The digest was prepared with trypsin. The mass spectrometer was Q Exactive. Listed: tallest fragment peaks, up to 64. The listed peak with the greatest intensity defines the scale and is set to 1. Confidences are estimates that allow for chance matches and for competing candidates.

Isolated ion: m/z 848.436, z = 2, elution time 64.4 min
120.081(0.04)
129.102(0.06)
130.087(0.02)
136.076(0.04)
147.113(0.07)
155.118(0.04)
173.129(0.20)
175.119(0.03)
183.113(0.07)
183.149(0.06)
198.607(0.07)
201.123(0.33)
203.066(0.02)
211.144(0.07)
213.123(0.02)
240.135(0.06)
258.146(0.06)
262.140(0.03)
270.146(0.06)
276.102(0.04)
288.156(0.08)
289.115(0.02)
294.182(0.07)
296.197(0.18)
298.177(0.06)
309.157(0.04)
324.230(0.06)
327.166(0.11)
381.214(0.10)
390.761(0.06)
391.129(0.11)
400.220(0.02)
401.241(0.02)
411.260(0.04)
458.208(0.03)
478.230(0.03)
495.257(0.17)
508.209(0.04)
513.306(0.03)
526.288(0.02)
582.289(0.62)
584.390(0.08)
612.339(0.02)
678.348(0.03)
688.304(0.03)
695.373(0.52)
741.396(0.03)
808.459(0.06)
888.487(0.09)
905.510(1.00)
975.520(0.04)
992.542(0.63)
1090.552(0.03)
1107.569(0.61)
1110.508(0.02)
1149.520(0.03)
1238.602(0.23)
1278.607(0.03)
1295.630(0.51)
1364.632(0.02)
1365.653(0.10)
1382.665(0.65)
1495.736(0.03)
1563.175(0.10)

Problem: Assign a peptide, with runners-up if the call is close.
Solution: LSLSGMDSPILSNSFK
Match confidence: confident, 99%
Close rivals: none

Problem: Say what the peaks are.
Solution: 120.081 Imm-F, 129.102 y1-H2O, 130.087 y1-NH3, 147.113 y1, 173.129 a2, 183.113 b2-H2O, 183.149 internal PI-CO, 201.123 b2, 203.066 internal DS, 211.144 internal PI, 240.135 internal LSG-H2O, 258.146 internal LSG, 270.146 internal SLS-H2O, 276.102 internal SGM, 288.156 internal SLS, 289.115 internal SNS, 294.182 y2, 296.197 b3-H2O, 298.177 internal SPI, 324.230 internal PIL, 381.214 y3, 391.129 internal SGMD, 401.241 b4, 411.260 internal SPIL, 478.230 y4-NH3, 495.257 y4, 582.289 y5, 612.339 internal PILSNS, 678.348 y6-NH3, 695.373 y6, 808.459 y7, 888.487 y8-NH3, 905.510 y8, 975.520 y9-NH3, 992.542 y9, 1090.552 y10-NH3, 1107.569 y10, 1238.602 y11, 1278.607 y12-NH3, 1295.630 y12, 1382.665 y13, 1495.736 y14

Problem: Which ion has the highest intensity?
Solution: The m/z 905.510 peak is y8, meaning the last 8 residues (PILSNSFK), charge 1+.

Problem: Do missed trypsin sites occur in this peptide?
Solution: No, none.